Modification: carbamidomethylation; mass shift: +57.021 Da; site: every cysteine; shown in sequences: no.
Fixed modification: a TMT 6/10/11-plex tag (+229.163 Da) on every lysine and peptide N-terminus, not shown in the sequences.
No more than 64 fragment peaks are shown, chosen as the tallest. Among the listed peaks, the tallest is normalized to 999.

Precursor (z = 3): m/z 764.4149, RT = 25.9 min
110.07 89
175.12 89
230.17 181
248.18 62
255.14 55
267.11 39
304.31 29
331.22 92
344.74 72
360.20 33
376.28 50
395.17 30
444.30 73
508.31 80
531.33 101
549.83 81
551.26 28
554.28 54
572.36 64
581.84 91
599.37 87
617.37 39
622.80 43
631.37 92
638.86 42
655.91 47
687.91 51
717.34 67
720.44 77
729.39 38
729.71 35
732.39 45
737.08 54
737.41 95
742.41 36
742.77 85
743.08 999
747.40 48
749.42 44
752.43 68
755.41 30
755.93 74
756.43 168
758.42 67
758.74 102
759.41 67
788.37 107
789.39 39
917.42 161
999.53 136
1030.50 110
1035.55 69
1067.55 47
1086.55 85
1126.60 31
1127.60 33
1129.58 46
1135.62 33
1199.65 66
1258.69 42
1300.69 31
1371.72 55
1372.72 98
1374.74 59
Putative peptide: TKPTEM(+15.99)VIEAYGHGQR (confidence 99%)
PTMs: oxidation on M6
Chemical formula: C94[13C]8H165N25[15N]2O30S
Monoisotopic mass: 2290.2145 Da
Precursor mass error: +3.6 ppm
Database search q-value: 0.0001
Protein: Pyridoxal phosphate homeostasis protein (Plpbp, A0ABK0LN13)
Organism: Rattus norvegicus
Order not shown by the fragments: P3-E5, G12-H13, G14-Q15
Marked peaks:
110.07 89 imm(H)
175.12 89 y1
230.17 181 cleaved tag
248.18 62 unassigned
255.14 55 unassigned
267.11 39 unassigned
304.31 29 unassigned
331.22 92 b1
344.74 72 b2^2
360.20 33 y3
376.28 50 unassigned
395.17 30 unassigned
444.30 73 unassigned
508.31 80 b5^2
531.33 101 unassigned
549.83 81 unassigned
551.26 28 unassigned
554.28 54 y5
572.36 64 unassigned
581.84 91 b6^2
599.37 87 unassigned
617.37 39 unassigned
622.80 43 unassigned
631.37 92 b7^2
638.86 42 unassigned
655.91 47 unassigned
687.91 51 b8^2
717.34 67 y6
720.44 77 unassigned
729.39 38 unassigned
729.71 35 unassigned
732.39 45 unassigned
737.08 54 unassigned
737.41 95 unassigned
742.41 36 unassigned
742.77 85 unassigned
743.08 999 p-CH4SO^3
747.40 48 unassigned
749.42 44 unassigned
752.43 68 b9^2
755.41 30 unassigned
755.93 74 unassigned
756.43 168 unassigned
758.42 67 p-H2O^3
758.74 102 p-NH3^3
759.41 67 unassigned
788.37 107 y7
789.39 39 unassigned
917.42 161 y8
999.53 136 unassigned
1030.50 110 y9
1035.55 69 unassigned
1067.55 47 unassigned
1086.55 85 unassigned
1126.60 31 unassigned
1127.60 33 unassigned
1129.58 46 y10
1135.62 33 unassigned
1199.65 66 unassigned
1258.69 42 unassigned
1300.69 31 unassigned
1371.72 55 unassigned
1372.72 98 unassigned
1374.74 59 unassigned

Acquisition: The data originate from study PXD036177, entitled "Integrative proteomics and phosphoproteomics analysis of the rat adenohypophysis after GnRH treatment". The sample material stems from Rattus norvegicus. Recorded for this sample: material: adenohypophysis; multiplexed conditions: negative control and GnRH (gonadorelin) treated. The peptides result from digestion with trypsin. The spectra come from Q Exactive HF, and fragmentation was by HCD.